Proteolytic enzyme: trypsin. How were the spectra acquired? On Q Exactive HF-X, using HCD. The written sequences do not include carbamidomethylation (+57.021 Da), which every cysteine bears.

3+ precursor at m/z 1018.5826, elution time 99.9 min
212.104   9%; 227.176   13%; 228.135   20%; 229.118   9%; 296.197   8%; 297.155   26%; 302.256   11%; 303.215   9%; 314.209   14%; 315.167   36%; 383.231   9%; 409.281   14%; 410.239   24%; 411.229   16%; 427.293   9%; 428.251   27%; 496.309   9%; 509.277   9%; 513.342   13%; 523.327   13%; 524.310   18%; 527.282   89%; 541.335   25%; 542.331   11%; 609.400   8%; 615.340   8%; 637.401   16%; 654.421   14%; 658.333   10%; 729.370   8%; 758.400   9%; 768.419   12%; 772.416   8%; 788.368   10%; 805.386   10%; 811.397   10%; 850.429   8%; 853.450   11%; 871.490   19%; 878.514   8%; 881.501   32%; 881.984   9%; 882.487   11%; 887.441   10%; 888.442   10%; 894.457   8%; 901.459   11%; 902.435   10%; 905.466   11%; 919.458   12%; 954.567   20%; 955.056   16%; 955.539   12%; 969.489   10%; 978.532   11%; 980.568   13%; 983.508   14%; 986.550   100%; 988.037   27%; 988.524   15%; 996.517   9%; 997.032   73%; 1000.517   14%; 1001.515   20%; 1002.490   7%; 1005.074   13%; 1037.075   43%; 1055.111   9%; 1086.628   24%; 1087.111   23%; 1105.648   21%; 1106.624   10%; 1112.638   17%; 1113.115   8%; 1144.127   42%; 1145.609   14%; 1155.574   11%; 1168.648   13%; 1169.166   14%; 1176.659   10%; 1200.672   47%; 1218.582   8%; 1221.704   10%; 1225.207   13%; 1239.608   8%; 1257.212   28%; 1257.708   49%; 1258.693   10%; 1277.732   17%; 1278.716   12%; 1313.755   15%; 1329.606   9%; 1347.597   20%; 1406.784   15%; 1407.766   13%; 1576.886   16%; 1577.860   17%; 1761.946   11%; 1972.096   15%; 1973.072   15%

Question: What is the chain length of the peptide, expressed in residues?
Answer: It has 29 residues.

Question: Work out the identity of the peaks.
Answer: 303.215 y2 | 878.514 y7 | 496.309 y8^2+ | 1105.648 y10 | 1176.659 y11 | 1277.732 y12 | 1406.784 y13 | 1576.886 y15 | 1761.946 y17 | 1972.096 y19 | 986.550 y19^2+ | 1037.075 y20^2+ | 1086.628 y21^2+ | 1144.127 y22^2+ | 1200.672 y23^2+ | 1257.212 y24^2+ | 1313.755 y25^2+ | 228.135 b2 | 315.167 b3 | 428.251 b4 | 541.335 b5 | 654.421 b6 | 1005.074 y20-CH4SO^2+ | 1225.207 y24-CH4SO^2+ | 297.155 b3-H2O | 410.239 b4-H2O | 411.229 b4-NH3 | 523.327 b5-H2O | 524.310 b5-NH3 | 637.401 b6-NH3 | 513.342 a5 | 296.197 internal-SLL-H2O | 314.209 internal-SLL | 427.293 internal-SLLL | 1257.708 y24^2+ isotope

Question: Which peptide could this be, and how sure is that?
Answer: LNSLLLLDVTPLGQGLETAGGIM[+15.9949]TTLIKR, 0.98